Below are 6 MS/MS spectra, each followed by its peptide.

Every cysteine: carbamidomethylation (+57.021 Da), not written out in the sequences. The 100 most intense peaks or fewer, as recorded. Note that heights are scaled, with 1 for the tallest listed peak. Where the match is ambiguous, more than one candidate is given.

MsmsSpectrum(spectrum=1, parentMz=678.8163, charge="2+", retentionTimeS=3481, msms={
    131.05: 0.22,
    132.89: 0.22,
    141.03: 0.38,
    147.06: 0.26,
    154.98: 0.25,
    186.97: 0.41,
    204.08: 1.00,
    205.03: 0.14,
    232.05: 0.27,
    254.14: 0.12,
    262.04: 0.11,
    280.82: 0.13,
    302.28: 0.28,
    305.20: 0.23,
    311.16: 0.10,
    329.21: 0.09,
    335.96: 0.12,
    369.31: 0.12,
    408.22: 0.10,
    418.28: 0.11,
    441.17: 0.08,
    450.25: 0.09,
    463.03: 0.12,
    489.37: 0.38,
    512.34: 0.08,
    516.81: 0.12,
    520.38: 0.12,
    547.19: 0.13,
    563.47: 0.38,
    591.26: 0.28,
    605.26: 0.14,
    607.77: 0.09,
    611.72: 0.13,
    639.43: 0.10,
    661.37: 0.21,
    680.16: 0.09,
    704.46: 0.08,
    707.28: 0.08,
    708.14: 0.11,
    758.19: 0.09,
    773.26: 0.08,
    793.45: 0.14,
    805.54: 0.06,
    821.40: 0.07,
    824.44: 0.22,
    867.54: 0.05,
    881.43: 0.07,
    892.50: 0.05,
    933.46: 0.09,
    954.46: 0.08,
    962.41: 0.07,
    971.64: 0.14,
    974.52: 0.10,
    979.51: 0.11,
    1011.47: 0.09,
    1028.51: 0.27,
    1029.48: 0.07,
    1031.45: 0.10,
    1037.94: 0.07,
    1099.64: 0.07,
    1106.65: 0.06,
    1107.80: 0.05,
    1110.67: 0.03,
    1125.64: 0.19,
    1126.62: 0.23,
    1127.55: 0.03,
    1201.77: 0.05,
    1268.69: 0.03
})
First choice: CAPGFYGDAISAK
Probability: 99%
Close rivals: none
Mods: only the fixed ones | Protein: Laminin alpha 4 (lama4, Q2TJF5) | Protein positions: 192-204 | Measured neutral mass: 1355.618 Da
Fragment matches: 147.06 [y1], 305.20 [y3], 418.28 [y4], 489.37 [y5], 661.37 [y7], 824.44 [y8], 971.64 [y9], 1028.51 [y10], 1125.64 [y11], 563.47 [y11++], 232.05 [b2], 329.21 [b3], 954.46 [y9-NH3], 1011.47 [y10-NH3], 311.16 [b3-H2O], 204.08 [a2], 1029.48 [y10 13C]

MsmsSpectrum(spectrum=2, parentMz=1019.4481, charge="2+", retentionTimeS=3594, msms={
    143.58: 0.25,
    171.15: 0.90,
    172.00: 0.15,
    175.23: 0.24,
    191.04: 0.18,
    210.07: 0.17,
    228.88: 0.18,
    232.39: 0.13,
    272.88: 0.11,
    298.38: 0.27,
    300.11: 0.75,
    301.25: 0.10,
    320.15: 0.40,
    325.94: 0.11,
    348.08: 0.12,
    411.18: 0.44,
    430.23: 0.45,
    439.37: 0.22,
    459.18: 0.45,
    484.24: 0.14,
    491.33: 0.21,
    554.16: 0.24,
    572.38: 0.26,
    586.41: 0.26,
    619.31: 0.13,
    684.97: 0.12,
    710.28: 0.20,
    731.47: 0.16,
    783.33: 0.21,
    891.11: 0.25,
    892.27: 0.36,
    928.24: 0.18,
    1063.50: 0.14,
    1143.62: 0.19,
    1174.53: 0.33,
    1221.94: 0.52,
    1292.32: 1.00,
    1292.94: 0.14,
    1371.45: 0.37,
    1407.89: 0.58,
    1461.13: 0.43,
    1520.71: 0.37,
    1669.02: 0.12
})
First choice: AVEAFIDTQGDEAEEEER
Probability: 90%
Close rivals: none
Mods: none | Protein: Major vault protein (mvp, Q6P3L0) | Protein positions: 340-357 | Measured neutral mass: 2036.882 Da
Fragment matches: 175.23 [y1], 891.11 [y7], 1063.50 [y9], 1292.32 [y11], 1407.89 [y12], 1520.71 [y13], 171.15 [b2], 300.11 [b3], 1174.53 [y10-NH3]

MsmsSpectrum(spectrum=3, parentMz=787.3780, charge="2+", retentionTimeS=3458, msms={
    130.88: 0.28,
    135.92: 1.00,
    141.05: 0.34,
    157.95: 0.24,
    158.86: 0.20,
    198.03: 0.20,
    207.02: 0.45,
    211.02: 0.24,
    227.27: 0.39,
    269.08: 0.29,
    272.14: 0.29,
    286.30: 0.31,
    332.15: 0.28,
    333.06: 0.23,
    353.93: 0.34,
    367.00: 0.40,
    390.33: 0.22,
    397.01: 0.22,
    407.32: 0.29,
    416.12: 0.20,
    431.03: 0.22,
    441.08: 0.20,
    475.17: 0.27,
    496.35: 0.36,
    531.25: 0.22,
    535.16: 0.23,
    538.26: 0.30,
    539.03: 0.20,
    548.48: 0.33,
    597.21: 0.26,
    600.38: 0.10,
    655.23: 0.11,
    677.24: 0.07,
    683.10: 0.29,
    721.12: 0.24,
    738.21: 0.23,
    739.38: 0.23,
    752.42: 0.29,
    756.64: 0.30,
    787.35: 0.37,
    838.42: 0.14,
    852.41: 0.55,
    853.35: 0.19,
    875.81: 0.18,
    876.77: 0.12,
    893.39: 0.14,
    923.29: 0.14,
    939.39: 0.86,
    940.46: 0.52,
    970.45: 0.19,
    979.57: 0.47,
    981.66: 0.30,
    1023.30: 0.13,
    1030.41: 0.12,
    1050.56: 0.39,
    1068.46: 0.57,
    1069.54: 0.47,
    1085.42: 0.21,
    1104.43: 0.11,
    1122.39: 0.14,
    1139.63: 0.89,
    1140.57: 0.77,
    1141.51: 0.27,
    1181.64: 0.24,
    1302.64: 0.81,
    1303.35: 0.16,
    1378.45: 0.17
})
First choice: TGLYAESNAEYLSR
Probability: 99%
Close rivals: none
Mods: none | Protein: Metalloreductase STEAP4 (steap4, F1Q9R5) | Protein positions: 110-123 | Measured neutral mass: 1572.741 Da
Fragment matches: 538.26 [y4], 852.41 [y7], 939.39 [y8], 1068.46 [y9], 1139.63 [y10], 1302.64 [y11], 272.14 [b3], 141.05 [b2-H2O], 135.92 [immonium Y], 853.35 [y7 13C], 940.46 [y8 13C], 1069.54 [y9 13C], 1140.57 [y10 13C]

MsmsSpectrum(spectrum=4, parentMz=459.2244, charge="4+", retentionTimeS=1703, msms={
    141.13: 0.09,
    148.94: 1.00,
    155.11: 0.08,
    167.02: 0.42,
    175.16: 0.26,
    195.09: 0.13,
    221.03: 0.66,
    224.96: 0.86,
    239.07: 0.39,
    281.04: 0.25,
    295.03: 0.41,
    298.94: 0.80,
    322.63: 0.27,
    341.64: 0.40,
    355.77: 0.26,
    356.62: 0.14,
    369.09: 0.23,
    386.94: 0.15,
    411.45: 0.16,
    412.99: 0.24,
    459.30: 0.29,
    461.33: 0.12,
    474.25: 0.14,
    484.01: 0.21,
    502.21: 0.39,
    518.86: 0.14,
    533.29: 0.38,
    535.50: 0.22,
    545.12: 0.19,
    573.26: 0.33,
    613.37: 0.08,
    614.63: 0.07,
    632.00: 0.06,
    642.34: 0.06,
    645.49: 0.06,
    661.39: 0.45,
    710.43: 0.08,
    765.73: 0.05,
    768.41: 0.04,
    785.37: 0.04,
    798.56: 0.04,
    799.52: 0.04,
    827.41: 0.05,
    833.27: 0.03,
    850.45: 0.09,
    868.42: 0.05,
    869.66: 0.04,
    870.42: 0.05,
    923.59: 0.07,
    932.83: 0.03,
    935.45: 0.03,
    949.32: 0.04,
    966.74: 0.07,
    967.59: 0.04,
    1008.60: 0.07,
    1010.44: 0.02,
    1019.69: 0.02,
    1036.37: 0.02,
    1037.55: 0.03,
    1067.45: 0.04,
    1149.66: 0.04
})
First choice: SREEAHGTPAHQMNLR
Probability: 99%
Close rivals: none
Mods: none | Protein: Fermitin family homolog 2 (fermt2, F1Q8X5) | Protein positions: 407-422 | Measured neutral mass: 1832.868 Da
Fragment matches: 175.16 [y1], 533.29 [y4], 661.39 [y5], 484.01 [y8++], 1067.45 [y9], 502.21 [b4], 573.26 [b5], 710.43 [b6], 355.77 [b6++], 868.42 [b8], 1036.37 [b10], 518.86 [b10++], 850.45 [b8-H2O], 642.34 [b12-H2O++], 474.25 [a4 or b9-H2O++]

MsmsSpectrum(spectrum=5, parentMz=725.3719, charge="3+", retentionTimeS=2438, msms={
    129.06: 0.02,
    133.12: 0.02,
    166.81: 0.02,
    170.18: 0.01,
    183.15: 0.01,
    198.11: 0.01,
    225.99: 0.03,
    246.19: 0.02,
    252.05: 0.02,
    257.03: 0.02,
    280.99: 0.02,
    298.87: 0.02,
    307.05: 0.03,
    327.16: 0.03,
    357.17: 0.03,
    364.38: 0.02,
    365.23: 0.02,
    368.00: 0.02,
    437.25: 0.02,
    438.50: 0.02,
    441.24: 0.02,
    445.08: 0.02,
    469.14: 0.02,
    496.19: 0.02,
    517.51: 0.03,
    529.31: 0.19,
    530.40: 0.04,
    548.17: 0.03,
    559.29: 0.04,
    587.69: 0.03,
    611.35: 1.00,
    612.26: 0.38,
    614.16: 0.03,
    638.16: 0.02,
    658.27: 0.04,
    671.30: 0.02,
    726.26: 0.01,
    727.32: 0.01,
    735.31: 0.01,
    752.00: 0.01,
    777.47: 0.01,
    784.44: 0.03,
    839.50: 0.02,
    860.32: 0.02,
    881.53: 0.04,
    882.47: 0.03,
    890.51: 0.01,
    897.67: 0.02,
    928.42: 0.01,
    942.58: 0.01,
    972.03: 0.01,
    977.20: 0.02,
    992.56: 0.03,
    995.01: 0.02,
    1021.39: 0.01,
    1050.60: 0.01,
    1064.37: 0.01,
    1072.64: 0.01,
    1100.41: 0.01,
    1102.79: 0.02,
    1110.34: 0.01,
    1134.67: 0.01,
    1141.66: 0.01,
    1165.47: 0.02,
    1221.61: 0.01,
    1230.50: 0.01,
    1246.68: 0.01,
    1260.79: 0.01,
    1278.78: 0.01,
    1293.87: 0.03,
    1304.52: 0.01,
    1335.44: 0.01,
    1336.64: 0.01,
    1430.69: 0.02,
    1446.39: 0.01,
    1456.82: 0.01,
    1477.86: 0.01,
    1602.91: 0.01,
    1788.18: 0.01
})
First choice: KKEDLPQPNDQPIINHCK
Probability: 99%
Close rivals: none
Mods: only the fixed ones | Protein: Integrin beta (itgb1b, Q3YAA0) | Protein positions: 672-689 | Measured neutral mass: 2173.094 Da
Fragment matches: 307.05 [y2], 671.30 [y5], 784.44 [y6], 881.53 [y7], 441.24 [y7++], 614.16 [b5], 839.50 [b7], 1165.47 [b10], 1293.87 [b11], 992.56 [y8-NH3]

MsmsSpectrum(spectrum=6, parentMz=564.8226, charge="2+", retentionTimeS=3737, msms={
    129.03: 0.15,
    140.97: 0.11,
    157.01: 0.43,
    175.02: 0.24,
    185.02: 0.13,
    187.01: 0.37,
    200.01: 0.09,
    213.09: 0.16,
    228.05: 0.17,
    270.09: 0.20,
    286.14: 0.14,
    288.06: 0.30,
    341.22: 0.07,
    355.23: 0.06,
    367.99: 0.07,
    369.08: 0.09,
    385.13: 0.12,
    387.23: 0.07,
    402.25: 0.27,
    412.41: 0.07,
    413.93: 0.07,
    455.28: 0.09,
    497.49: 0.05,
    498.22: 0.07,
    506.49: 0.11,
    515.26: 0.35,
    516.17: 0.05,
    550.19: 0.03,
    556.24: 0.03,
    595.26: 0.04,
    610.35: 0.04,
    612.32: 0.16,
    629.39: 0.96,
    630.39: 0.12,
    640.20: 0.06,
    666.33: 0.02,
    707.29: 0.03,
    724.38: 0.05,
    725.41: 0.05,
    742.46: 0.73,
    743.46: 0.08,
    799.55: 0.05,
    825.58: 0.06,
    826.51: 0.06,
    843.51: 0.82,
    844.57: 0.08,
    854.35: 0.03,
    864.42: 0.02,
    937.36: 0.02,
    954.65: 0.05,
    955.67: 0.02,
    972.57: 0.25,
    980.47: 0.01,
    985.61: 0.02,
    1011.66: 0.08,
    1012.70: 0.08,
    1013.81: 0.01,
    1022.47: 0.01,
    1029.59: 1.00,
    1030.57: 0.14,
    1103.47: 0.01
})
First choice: ADVTINLNIR
Probability: 99%
Close rivals: none
Mods: none | Protein: RNA helicase aquarius isoform X1 (aqr, A0AC58HMG0) | Protein positions: 540-549 | Measured neutral mass: 1127.631 Da
Fragment matches: 175.02 [y1], 288.06 [y2], 402.25 [y3], 515.26 [y4], 629.39 [y5], 742.46 [y6], 843.51 [y7], 187.01 [b2], 286.14 [b3], 387.23 [b4], 954.65 [b9], 157.01 [y1-H2O], 385.13 [y3-NH3], 498.22 [y4-NH3], 612.32 [y5-NH3], 725.41 [y6-NH3], 825.58 [y7-H2O], 826.51 [y7-NH3], 369.08 [b4-H2O], 516.17 [y4 13C], 630.39 [y5 13C], 743.46 [y6 13C], 844.57 [y7 13C], 955.67 [b9 13C]

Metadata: The sample under study is from Danio rerio. The peptides come from proteins digested with trypsin. The fragmentation method was HCD, and the measurements were made on LTQ Orbitrap. Fragment tolerance: 0.5 m/z.